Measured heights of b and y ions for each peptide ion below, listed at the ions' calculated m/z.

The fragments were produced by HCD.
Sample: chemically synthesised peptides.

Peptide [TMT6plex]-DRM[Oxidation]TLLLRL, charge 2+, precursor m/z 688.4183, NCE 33
	622.871=100 b8(2+)
	516.323=68 y8(2+)
	627.455=51 y5
	345.197=31 b1
	501.298=15 b2
	728.503=15 y6
	288.203=8 y2
	514.371=6 y4
	544.820=6 b7(2+)
	401.287=5 y3
	875.538=4 y7
	1031.639=4 y8
	1088.634=4 b7
	132.102=3 y1

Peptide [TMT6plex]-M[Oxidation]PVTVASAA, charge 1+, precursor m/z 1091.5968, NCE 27
	377.206=100 b1
	773.443=92 b5
	844.480=77 b6
	573.327=60 b3
	1002.549=58 b8
	715.398=50 y8
	931.512=50 b7
	674.374=49 b4
	519.277=6 y6
	474.258=5 b2

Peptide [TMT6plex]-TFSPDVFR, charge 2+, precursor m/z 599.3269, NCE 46
	175.119=100 y1
	777.398=79 b5
	421.256=68 y3
	565.318=50 b3
	331.218=37 b1
	478.286=32 b2
	322.187=15 y2
	633.336=11 y5
	720.367=6 y6
	867.436=6 y7
	536.283=3 y4
	876.466=2 b6

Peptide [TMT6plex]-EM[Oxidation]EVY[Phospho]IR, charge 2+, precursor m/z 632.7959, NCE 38
	175.119=100 y1
	359.213=48 b1
	630.301=33 y4
	734.359=25 b4
	635.291=21 b3
	977.389=15 b5
	759.344=12 y5
	531.233=11 y3
	288.203=10 y2
	1090.473=7 b6
	506.248=4 b2
	906.379=4 y6

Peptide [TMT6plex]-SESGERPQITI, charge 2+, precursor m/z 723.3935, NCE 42
	719.341=100 b5
	446.245=90 b2
	590.298=75 b4
	438.225=65 b6(2+)
	317.202=63 b1
	533.277=62 b3
	233.150=57 y2
	550.780=38 b8(2+)
	1000.542=38 y9
	727.446=33 y6
	571.345=27 y5
	657.846=22 b10(2+)
	607.322=17 b9(2+)
	1129.585=17 y10
	132.102=14 y1
	913.510=13 y8
	972.495=8 b7
	486.751=6 b7(2+)
	346.234=3 y3
	856.489=3 y7
	875.442=3 b6
	1100.553=3 b8

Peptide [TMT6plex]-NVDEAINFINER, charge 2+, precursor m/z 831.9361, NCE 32
	558.308=100 b3
	1105.564=90 y9
	758.388=70 b5
	175.119=60 y1
	344.213=60 b1
	985.515=50 b7
	687.351=40 b4
	871.472=40 b6
	976.521=40 y8
	1220.591=40 y10
	443.282=30 b2
	1132.584=30 b8
	1319.659=30 y11
	792.400=20 y6
	905.484=20 y7
	1488.753=20 b11
	418.204=10 y3
	678.357=10 y5
	1245.668=10 b9

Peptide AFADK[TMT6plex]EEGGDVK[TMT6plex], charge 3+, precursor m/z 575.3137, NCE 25
	704.414=100 y5
	753.414=56 y10(2+)
	376.276=55 y1
	219.113=42 b2
	717.896=42 y9(2+)
	475.344=31 y2
	833.457=29 y6
	510.764=26 b7(2+)
	647.393=25 y4
	660.382=21 y8(2+)
	446.242=18 b6(2+)
	590.371=17 y3
	539.274=16 b8(2+)
	625.299=16 b10(2+)
	962.499=15 y7
	290.150=12 b3
	891.477=11 b6
	762.435=10 b5
	381.721=7 b5(2+)
	417.232=5 y6(2+)
	567.785=5 b9(2+)
	674.833=5 b11(2+)
	405.177=4 b4

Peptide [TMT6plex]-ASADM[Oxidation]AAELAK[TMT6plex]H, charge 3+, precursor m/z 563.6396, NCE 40
	156.077=100 y1
	574.303=95 b4
	513.335=39 y2
	584.372=39 y3
	721.339=27 b5
	697.456=19 y4
	459.276=17 b3
	826.498=15 y5
	792.376=13 b6
	292.690=12 y3(2+)
	349.232=11 y4(2+)
	388.239=11 b2
	257.171=8 y2(2+)
	301.207=8 b1
	897.536=6 y6
	992.456=5 b8
	863.413=4 b7
	413.753=2 y5(2+)
	449.271=2 y6(2+)

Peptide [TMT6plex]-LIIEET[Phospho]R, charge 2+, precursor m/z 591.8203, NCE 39
	456.338=100 b2
	343.254=98 b1
	175.119=71 y1
	698.465=68 b4
	569.422=63 b3
	827.508=23 b5